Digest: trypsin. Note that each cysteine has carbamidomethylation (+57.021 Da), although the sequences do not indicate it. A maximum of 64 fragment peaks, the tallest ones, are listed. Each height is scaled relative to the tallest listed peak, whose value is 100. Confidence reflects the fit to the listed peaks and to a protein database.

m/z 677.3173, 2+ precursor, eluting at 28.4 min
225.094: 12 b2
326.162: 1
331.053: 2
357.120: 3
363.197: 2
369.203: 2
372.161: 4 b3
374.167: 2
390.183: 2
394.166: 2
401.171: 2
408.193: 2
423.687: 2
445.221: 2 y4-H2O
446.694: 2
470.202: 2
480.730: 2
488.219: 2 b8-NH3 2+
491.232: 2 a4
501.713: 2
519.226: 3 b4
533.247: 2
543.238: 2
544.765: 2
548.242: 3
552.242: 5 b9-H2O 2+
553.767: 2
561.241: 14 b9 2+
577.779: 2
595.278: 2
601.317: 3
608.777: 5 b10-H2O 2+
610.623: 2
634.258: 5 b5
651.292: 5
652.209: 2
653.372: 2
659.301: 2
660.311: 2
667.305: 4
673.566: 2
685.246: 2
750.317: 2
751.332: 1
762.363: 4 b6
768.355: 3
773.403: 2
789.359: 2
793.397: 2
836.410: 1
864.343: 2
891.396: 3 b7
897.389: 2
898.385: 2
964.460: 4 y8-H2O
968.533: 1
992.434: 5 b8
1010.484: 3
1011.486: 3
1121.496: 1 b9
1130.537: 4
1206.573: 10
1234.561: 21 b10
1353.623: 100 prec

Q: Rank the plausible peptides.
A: SHFFDKETELT (very strong, 99%)

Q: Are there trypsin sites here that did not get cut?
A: 1 found, after K6.

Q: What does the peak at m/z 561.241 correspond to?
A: At m/z 561.241 the ion is b9 2+, which denotes the first 9 residues (SHFFDKETE), charge 2+.

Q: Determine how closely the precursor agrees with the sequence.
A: The calculated m/z is 677.3197, so the error is -3.5 ppm.

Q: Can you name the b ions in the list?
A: b2, b3, b4, b5, b6, b7, b8, b9 and b10.